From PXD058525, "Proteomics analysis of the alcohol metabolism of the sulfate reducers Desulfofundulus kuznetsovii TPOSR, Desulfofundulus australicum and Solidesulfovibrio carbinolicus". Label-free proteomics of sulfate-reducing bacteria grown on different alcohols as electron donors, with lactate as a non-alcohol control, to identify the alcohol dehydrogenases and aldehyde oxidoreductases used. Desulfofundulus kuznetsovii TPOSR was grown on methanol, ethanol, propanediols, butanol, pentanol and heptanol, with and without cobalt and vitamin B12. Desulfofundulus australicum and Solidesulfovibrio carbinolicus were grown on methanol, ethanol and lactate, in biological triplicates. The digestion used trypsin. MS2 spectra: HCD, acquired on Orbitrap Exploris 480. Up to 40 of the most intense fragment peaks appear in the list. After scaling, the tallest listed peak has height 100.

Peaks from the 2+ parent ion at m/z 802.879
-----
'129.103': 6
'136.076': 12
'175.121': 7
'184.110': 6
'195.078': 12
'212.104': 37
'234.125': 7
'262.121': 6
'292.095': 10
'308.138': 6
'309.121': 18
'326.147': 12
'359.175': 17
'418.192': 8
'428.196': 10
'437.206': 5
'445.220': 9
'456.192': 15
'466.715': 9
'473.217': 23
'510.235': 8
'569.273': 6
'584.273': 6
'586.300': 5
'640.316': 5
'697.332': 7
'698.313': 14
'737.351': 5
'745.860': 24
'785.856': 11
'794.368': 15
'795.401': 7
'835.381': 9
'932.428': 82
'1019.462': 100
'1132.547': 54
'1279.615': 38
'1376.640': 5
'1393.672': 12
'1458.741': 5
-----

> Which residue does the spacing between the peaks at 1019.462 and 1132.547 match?
The residue matching the gap of 113.085 is leucine or isoleucine (L/I), residue mass 113.084.

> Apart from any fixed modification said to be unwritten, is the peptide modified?
None to report.

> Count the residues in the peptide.
The peptide is 13 residues long.

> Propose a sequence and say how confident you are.
- NPNFISPHNFMMR [confident, 99%]

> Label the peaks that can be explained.
175.121: y1, 184.110: a2, 195.078: b2-NH3, 212.104: b2, 234.125: NF-CO internal, 262.121: NF internal, 308.138: b3-H2O, 309.121: b3-NH3, 326.147: b3, 359.175: PNF internal, 418.192: y6++, 437.206: y3, 445.220: b8-H2O++, 456.192: b4-NH3, 466.715: y7++, 473.217: b4, 510.235: y8++, 569.273: b5-NH3, 584.273: y4, 586.300: b5, 640.316: y10++, 697.332: y11++, 698.313: y5, 737.351: y12-NH3++, 745.860: y12++, 794.368: precursor-NH3++, 835.381: y6, 932.428: y7, 1019.462: y8, 1132.547: y9, 1279.615: y10, 1376.640: y11-NH3, 1393.672: y11